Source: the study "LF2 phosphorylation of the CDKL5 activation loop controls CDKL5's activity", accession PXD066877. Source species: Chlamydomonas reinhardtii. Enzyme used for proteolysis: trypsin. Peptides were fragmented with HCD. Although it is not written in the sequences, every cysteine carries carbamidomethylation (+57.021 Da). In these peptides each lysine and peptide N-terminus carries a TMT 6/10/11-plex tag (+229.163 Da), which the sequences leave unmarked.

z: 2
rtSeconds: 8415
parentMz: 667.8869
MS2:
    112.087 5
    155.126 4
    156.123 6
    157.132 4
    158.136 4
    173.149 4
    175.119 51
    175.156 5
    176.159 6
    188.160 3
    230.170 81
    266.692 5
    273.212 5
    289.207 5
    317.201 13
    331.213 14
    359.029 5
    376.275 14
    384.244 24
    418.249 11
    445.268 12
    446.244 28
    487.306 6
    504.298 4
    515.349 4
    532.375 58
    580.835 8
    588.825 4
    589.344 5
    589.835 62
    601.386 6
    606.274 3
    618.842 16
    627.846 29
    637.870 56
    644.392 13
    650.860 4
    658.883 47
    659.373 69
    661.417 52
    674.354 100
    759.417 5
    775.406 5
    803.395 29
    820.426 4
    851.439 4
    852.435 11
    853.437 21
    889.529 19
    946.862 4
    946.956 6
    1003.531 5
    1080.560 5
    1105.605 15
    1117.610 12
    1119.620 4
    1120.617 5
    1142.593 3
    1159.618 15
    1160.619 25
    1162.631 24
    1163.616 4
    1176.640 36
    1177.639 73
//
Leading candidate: SELDEKR
Assignment confidence: probable, 90%
Elemental formula: C51[13C]8H101N13[15N]2O19
Matched intensity: 52%
From protein: Uncharacterized protein (CHLRE_04g217914v5, A0A2K3DTF4)
Residues: 650-656
Taxon: Chlamydomonas reinhardtii
Order not fixed by the main ion series: L3-D4
Fragment matches: 674.354 -> b4+; 230.170 -> whole tag; 659.373 -> precursor-NH3++; 532.375 -> y2+; 661.417 -> y3+; 175.119 -> y1+; 658.883 -> precursor-H2O++; 803.395 -> b5+; 446.244 -> b2+; 889.529 -> y5+; 644.392 -> y3-NH3+; 317.201 -> b1+; 445.268 -> y5++; 418.249 -> a2+; 580.835 -> b6++; 487.306 -> EK internal; 289.207 -> a1+; 775.406 -> a5+; 759.417 -> y4-NH3+; 112.087 -> imm. R-NH3; 515.349 -> y2-NH3+